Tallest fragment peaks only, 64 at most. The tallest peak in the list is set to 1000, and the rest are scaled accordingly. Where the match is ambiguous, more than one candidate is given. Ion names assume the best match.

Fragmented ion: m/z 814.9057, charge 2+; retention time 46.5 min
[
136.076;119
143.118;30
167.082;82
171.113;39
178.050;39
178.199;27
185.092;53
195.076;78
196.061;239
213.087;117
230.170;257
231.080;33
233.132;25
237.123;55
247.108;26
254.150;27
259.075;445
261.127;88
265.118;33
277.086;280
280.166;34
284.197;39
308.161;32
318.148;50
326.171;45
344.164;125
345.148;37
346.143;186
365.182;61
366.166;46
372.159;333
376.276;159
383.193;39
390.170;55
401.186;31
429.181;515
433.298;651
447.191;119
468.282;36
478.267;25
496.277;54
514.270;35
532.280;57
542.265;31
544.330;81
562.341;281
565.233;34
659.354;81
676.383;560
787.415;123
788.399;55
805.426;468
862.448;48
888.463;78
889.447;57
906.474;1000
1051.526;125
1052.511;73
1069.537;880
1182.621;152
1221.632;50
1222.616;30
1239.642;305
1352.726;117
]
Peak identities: 376.276 = y1 | 433.298 = y2 | 562.341 = y3 | 676.383 = y4 | 805.426 = y5 | 906.474 = y6 | 1069.537 = y7 | 1182.621 = y8 | 1239.642 = y9 | 1352.726 = y10 | 277.086 = b2 | 390.170 = b3 | 447.191 = b4 | 544.330 = y3-H2O | 659.354 = y4-NH3 | 787.415 = y5-H2O | 788.399 = y5-NH3 | 888.463 = y6-H2O | 889.447 = y6-NH3 | 1051.526 = y7-H2O | 1052.511 = y7-NH3 | 1221.632 = y9-H2O | 1222.616 = y9-NH3 | 213.087 = b2-CH4SO | 259.075 = b2-H2O | 326.171 = b3-CH4SO | 372.159 = b3-H2O | 383.193 = b4-CH4SO | 429.181 = b4-H2O | 496.277 = b5-CH4SO | 542.265 = b5-H2O | 143.118 = int. LG-CO | 171.113 = int. LG | 233.132 = int. M(ox)L-CO | 237.123 = int. YT-CO | 247.108 = int. YT-H2O | 261.127 = int. M(ox)L | 265.118 = int. YT | 284.197 = int. LGL | 318.148 = int. M(ox)LG | 136.076 = immonium Y | 230.170 = intact tag
Leading candidate: EM(ox)LGLYTENEGK(tmt) [99%]
Modified residues: oxidation on M2 and a TMT 6/10/11-plex tag on K12; Calculated mass: 1627.7966 Da; Precursor mass error: +0.1 ppm; Intensity explained: 86%; Bond coverage: 10 of 11; Protein match: Heat shock 70 kDa protein 4 (Hspa4, Q571M2); Taxon: Mus musculus; Order taken from the database: E1-M2

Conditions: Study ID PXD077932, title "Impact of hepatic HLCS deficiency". The sample was sourced from Mus musculus. Conditions of this sample: run type: fraction series; material: liver; genotype: Hlcs floxed; time: 24 h fasted; tmt mix: eGFP-injected control and iCre-injected Hlcs liver knockout; fraction: 5. Cleaved with trypsin. Instrument: Orbitrap Fusion Lumos (fragmentation by HCD).